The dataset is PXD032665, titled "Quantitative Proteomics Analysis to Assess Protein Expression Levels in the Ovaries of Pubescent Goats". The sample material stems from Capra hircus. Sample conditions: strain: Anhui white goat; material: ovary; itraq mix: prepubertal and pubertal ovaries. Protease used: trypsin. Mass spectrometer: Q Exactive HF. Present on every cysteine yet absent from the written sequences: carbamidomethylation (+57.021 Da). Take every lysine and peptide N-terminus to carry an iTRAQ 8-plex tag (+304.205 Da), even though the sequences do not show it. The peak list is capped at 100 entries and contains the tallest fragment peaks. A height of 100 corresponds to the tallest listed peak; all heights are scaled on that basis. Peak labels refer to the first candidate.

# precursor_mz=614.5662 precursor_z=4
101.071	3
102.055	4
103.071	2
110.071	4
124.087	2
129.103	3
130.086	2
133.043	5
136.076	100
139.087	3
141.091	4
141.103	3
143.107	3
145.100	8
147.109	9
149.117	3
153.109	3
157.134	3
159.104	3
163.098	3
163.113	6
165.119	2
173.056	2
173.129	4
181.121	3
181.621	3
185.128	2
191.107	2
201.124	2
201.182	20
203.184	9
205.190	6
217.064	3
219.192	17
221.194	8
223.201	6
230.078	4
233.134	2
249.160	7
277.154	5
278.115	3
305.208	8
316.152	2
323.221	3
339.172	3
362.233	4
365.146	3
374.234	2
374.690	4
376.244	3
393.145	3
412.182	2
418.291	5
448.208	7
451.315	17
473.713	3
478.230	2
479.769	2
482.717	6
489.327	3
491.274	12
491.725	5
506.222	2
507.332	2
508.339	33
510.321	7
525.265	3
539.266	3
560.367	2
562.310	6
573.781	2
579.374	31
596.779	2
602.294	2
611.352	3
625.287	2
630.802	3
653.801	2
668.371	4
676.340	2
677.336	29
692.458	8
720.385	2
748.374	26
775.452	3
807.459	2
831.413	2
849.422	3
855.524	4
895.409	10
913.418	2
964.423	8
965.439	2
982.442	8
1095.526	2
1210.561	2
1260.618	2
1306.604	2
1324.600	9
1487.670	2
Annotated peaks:
imm Y	136.08
y2	508.34
y3	579.37
b4	677.34
b5	748.37
y1	451.32
b2	491.27
b6	895.41
b11	1324.60
b7	982.44
b7-H2O	964.42
y4	692.46
internal YL-CO	249.16
b3	562.31
internal YL	277.15
b1	362.23
imm E	102.06
internal SL-CO	173.13
internal DGG	230.08
y5	855.52
internal GGY	278.12
internal IA-CO	157.13
b6-CH4SO	831.41
a5	720.39
internal SLD	316.15
internal IA	185.13
b12	1487.67
internal SL	201.12
b9	1210.56
internal DG	173.06
b8	1095.53
Proposed peptides: {"GEADAM[Oxidation]SLDGGYLYIAGK": 0.99}
Modifications: oxidation on M6
Molecular formula: C94[13C]14H171N25[15N]2O35S
Calculated monoisotopic mass: 2454.2562 Da
Precursor error: -8.3 ppm
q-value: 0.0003
Precursor neutral mass: 2454.236 Da